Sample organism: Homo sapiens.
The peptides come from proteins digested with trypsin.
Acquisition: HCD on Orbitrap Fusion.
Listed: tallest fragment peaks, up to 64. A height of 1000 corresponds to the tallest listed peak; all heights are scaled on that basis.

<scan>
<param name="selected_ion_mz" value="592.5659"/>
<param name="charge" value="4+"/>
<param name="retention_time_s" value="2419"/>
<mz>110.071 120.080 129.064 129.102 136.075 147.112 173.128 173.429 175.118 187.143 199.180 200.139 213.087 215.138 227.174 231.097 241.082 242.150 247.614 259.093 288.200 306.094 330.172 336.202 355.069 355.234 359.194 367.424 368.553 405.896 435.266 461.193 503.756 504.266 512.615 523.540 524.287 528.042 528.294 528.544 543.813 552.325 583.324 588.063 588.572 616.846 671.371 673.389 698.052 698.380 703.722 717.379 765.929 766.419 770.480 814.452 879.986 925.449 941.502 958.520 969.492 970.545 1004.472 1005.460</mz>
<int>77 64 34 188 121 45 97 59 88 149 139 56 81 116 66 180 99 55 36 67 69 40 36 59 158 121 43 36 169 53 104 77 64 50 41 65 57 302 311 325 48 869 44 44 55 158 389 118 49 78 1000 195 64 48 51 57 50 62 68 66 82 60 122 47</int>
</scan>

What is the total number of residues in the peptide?
The peptide has 22 residues.

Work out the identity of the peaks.
110.071: imm. H | 129.064: GA internal | 175.118: y1 | 231.097: a2 | 241.082: b2-H2O | 242.150: GAL internal | 259.093: b2 | 336.202: y9³⁺ | 368.553: y10³⁺ | 435.266: y8²⁺ | 528.042: y20⁴⁺ | 528.294: y20⁴⁺ M+1 | 528.544: y20⁴⁺ M+2 | 543.813: y10-NH3²⁺ | 552.325: y10²⁺ | 588.063: precursor-H2O⁴⁺ | 616.846: y11²⁺ | 671.371: y19³⁺ | 673.389: y12²⁺ | 703.722: y20³⁺ | 765.929: y15²⁺ | 814.452: y16²⁺

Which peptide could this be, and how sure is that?
EEPPRMPGGALEPHAGLRPLSR
P(correct): 0.99
Competing matches: none in contention